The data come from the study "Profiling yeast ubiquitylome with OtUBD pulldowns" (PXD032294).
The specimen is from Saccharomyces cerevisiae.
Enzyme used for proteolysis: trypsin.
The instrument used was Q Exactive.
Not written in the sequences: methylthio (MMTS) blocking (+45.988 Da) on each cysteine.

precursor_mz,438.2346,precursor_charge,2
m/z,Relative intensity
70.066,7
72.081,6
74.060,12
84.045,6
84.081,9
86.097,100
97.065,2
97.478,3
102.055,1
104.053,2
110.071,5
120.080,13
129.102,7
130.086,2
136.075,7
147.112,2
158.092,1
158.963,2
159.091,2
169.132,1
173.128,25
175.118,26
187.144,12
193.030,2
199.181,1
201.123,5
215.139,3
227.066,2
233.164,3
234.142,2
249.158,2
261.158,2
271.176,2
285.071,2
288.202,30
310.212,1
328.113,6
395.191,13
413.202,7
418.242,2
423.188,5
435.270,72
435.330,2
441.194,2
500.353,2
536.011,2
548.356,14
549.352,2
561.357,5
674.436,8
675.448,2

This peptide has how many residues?
It contains 7 residues.

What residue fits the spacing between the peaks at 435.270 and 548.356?
A residue mass of 113.084, that of leucine or isoleucine (L/I), matches the observed gap of 113.086.

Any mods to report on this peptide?
Yes, modified as follows: cyclisation to pyroglutamate on the N-terminus.

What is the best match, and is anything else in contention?
1) [Gln->pyro-Glu]-QDTLFLR [near certain, 99%]

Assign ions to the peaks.
immonium T 74.060; a1 84.045; immonium L/I 86.097; immonium F 120.080; y1-17 158.092; y1 175.118; int TL-28 187.144; int TL 215.139; b2 227.066; int LF-28 233.164; int LF 261.158; y2-17 271.176; y2 288.202; b3 328.113; a4 413.202; y3-17 418.242; b4-18 423.188; y3 435.270; b4 441.194; y4 548.356

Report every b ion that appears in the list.
b2, b3 and b4.